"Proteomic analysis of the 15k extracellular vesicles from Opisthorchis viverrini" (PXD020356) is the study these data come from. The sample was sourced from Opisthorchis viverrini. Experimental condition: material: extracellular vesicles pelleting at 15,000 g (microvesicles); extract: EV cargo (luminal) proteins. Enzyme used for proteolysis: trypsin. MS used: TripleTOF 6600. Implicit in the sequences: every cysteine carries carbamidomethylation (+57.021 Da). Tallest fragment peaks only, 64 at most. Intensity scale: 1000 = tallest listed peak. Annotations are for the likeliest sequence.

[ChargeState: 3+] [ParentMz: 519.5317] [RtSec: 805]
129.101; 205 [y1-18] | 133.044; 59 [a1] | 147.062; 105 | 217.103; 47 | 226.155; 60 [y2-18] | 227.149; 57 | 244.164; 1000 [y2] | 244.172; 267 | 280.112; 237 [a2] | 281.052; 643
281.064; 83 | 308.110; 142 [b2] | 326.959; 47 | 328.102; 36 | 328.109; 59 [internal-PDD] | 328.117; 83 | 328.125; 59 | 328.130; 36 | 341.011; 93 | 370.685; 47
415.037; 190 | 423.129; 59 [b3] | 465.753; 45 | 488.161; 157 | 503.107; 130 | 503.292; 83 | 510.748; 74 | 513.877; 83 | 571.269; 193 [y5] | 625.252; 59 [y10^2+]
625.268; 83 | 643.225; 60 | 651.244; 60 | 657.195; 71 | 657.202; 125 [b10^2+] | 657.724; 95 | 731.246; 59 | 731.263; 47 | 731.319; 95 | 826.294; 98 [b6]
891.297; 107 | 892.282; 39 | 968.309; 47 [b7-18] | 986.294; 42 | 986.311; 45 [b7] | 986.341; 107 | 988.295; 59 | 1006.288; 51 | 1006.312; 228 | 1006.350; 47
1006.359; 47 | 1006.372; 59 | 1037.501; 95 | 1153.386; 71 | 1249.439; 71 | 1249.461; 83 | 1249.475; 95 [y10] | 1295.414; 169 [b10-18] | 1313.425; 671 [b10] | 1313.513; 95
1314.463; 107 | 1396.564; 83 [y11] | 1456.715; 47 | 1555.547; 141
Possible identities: {"CFDCDKCPDDPK": 0.99}
Modifications: only the fixed ones; Molecular formula: C62H93N17O24S3; Calculated mass: 1555.5742 Da; Matched intensity: 43%; Bond coverage: 6 of 11; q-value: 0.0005; From protein: UPAR/Ly6 domain-containing protein (X801_06676, A0A1S8WSP4)